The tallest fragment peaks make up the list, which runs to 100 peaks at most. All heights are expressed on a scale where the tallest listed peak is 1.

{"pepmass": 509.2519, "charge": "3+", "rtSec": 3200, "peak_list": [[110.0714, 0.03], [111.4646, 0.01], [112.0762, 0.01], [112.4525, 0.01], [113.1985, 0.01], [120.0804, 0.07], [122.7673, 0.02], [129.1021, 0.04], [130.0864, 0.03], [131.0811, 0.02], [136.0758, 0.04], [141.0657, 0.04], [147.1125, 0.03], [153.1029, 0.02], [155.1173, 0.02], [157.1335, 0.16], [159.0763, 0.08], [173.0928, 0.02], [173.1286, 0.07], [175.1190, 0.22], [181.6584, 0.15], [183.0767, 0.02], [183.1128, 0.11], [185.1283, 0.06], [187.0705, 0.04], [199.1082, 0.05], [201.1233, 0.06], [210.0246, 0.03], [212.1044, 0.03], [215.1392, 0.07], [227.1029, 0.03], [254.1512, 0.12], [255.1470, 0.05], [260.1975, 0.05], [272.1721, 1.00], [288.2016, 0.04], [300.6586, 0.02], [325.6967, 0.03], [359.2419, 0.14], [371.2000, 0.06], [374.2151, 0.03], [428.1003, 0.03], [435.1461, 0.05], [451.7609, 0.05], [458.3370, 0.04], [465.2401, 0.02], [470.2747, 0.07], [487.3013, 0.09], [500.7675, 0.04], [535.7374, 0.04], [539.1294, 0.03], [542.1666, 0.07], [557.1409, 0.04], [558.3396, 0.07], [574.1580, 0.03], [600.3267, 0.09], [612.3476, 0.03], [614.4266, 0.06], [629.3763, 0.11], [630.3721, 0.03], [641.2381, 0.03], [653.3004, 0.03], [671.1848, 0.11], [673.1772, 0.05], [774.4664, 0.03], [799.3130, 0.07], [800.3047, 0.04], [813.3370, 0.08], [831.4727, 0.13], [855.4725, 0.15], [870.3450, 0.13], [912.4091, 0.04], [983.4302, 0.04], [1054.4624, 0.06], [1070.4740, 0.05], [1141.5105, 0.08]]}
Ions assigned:
y2	272.1721
y1	175.1190
b3-H2O	254.1512
b2-H2O	183.1128
y6	813.3370
y10	1141.5105
a2	173.1286
int C[Carbamidomethyl]EHD	542.1666
b2	201.1233
y9	1070.4740
y2-NH3	255.1470
y9++	535.7374
y7	912.4091
y5	653.3004
Imm-H	110.0714
Call: LSALAGTVC[Carbamidomethyl]EHDPR (99%)
Calculated monoisotopic mass: 1524.7355 Da; Error: -1.1 ppm; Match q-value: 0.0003; Neutral mass: 1524.734 Da; Stretches of unproven order: L1-S2, A3-L4, G6-T7, E10-D12

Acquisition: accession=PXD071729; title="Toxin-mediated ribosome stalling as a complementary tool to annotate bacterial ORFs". The sample was prepared from Mycobacterium tuberculosis H37Rv. Protease: trypsin. The instrument used was Orbitrap Eclipse.